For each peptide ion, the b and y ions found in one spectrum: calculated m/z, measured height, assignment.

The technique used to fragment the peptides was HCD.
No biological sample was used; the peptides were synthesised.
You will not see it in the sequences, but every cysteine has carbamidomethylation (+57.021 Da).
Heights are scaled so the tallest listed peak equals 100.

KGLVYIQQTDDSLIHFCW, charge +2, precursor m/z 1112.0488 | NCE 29
<peaks>
186.12	3 <b2>;
205.10	2 <y1>;
299.21	13 <b3>;
365.13	20 <y2>;
398.28	50 <b4>;
512.20	14 <y3>;
561.34	36 <b5>;
649.26	100 <y4>;
674.42	47 <b6>;
674.84	9 <b12++>;
731.38	4 <b13++>;
762.34	17 <y5>;
787.92	3 <b14++>;
802.48	16 <b7>;
856.45	80 <b15++>;
875.42	6 <y6>;
929.99	45 <b16++>;
962.46	17 <y7>;
1010.00	42 <b17++>;
1019.49	5 <y16++>;
1031.59	6 <b9>;
1048.00	2 <y17++>;
1077.48	10 <y8>;
1146.62	10 <b10>;
1192.51	8 <y9>;
1261.64	10 <b11>;
1293.56	11 <y10>;
1348.67	5 <b12>;
1421.62	5 <y11>;
1461.76	8 <b13>;
1549.67	2 <y12>;
1574.84	6 <b14>
</peaks>

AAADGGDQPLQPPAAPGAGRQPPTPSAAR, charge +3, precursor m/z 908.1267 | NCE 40
<peaks>
143.08	14 <b2>;
175.12	26 <y1>;
214.12	3 <b3>;
246.16	2 <y2>;
317.19	2 <y3>;
329.15	6 <b4>;
443.19	3 <b6>;
501.28	8 <y5>;
558.22	5 <b7>;
633.34	2 <y13++>;
681.87	18 <y14++>;
686.27	5 <b8>;
699.38	4 <y7>;
717.38	8 <y15++>;
752.90	3 <y16++>;
796.43	24 <y8>;
801.43	15 <y17++>;
849.96	100 <y18++>;
913.98	7 <y19++>;
924.49	7 <y9>;
970.53	5 <y20++>;
1019.05	27 <y21++>
</peaks>

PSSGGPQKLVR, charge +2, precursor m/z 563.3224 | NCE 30
<peaks>
175.12	35 <y1>;
185.09	32 <b2>;
272.12	3 <b3>;
274.19	10 <y2>;
370.74	6 <y6++>;
387.27	7 <y3>;
427.76	17 <y8++>;
471.28	77 <y9++>;
514.80	100 <y10++>;
515.37	5 <y4>;
739.37	6 <b8>;
740.48	29 <y6>;
797.50	22 <y7>;
854.52	32 <y8>;
941.55	70 <y9>;
951.53	16 <b10>;
1028.58	65 <y10>
</peaks>

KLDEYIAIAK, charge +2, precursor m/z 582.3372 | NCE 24
<peaks>
147.11	37 <y1>;
218.15	58 <y2>;
242.19	24 <b2>;
331.23	13 <y3>;
357.21	21 <b3>;
381.71	1 <b6++>;
402.27	17 <y4>;
417.22	8 <b7++>;
473.77	4 <b8++>;
486.26	8 <b4>;
509.28	3 <b9++>;
515.36	8 <y5>;
518.29	2 <y9++>;
649.32	6 <b5>;
678.42	19 <y6>;
762.40	13 <b6>;
807.46	26 <y7>;
833.44	34 <b7>;
922.49	100 <y8>;
946.52	43 <b8>;
1017.56	32 <b9>;
1035.57	92 <y9>
</peaks>

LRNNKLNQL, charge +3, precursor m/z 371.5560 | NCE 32
<peaks>
132.10	58 <y1>;
192.62	2 <b3++>;
249.64	3 <b4++>;
270.19	20 <b2>;
313.69	13 <b5++>;
370.23	43 <b6++>;
374.20	2 <y3>;
384.24	24 <b3>;
422.24	3 <y7++>;
427.25	35 <b7++>;
491.28	7 <b8++>;
498.28	100 <b4>;
500.29	3 <y8++>;
626.37	69 <b5>;
739.46	16 <b6>
</peaks>

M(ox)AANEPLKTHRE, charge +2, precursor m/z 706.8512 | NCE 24
<peaks>
219.08	27 <b2>;
290.12	16 <b3>;
441.22	20 <y3>;
533.20	50 <b5>;
542.27	38 <y4>;
562.30	15 <y9++>;
597.81	49 <y10++>;
633.32	46 <b11++>;
633.33	46 <y11++>;
783.45	13 <y6>;
880.50	100 <y7>;
1009.54	37 <y8>;
1109.54	16 <b10>;
1123.59	19 <y9>;
1194.62	20 <y10>
</peaks>

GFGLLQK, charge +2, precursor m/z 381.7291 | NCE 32
<peaks>
147.11	14 <y1>;
205.10	21 <b2>;
262.12	12 <b3>;
275.17	25 <y2>;
353.22	9 <y6++>;
375.20	1 <b4>;
388.26	28 <y3>;
488.29	1 <b5>;
501.34	9 <y4>;
558.36	100 <y5>
</peaks>